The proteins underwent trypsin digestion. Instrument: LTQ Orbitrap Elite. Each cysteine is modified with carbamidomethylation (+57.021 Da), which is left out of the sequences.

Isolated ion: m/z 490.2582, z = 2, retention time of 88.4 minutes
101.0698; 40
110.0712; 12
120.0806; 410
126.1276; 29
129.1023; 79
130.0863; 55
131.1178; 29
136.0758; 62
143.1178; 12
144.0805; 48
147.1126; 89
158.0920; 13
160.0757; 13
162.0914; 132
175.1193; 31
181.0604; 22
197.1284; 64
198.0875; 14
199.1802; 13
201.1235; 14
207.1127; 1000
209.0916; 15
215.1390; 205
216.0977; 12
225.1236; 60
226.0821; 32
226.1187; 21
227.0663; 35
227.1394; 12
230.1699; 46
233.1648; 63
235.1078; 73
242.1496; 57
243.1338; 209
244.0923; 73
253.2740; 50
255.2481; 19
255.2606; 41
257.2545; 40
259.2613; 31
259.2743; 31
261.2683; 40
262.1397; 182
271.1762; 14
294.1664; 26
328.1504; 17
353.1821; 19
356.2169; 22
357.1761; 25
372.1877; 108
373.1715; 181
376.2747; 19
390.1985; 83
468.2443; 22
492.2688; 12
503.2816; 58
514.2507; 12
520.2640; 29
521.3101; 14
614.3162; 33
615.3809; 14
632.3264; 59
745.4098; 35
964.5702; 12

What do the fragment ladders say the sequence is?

With m/z 490.2582 and charge 2+, the precursor has a neutral mass of 978.502 Da.

y ladder, starting at 19.018 for water plus a proton, read from the C-terminus:
y1 147.1126: +128.0948 = K
y2 262.1397: +115.0271 = D
y3 390.1985: +128.0588 = Q
y4 503.2816: +113.0831 = L/I
y5 632.3264: +129.0448 = E
y6 745.4098: +113.0834 = L/I
Last y ion to MH+: 234.10 = a mass that would fit A + Y, or F + S, or H + P

Sequence with mass gaps: <gap 234.10>LELQDK. Any L could be I.

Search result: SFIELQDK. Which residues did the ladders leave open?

234.10: SF, 234.100 by calculation
Its calculated mass is 978.502 Da, and the precursor gives 978.502.

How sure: 99%
Peak annotations: a2 at 207.1127 | F immonium at 120.0806 | int IE at 243.1338 | int IE-CO at 215.1390 | y2 at 262.1397 | y3-NH3 at 373.1715 | y3-H2O at 372.1877 | y1 at 147.1126 | y3 at 390.1985 | y1-H2O at 129.1023 | int QD at 244.0923 | b2 at 235.1078 | int IE-H2O at 225.1236 | y5 at 632.3264 | y4 at 503.2816 | int LQ at 242.1496 | y1-NH3 at 130.0863 | Q immonium at 101.0698 | y6 at 745.4098 | y5-H2O at 614.3162 | int LQD at 357.1761 | int IEL at 356.2169 | int QD-CO at 216.0977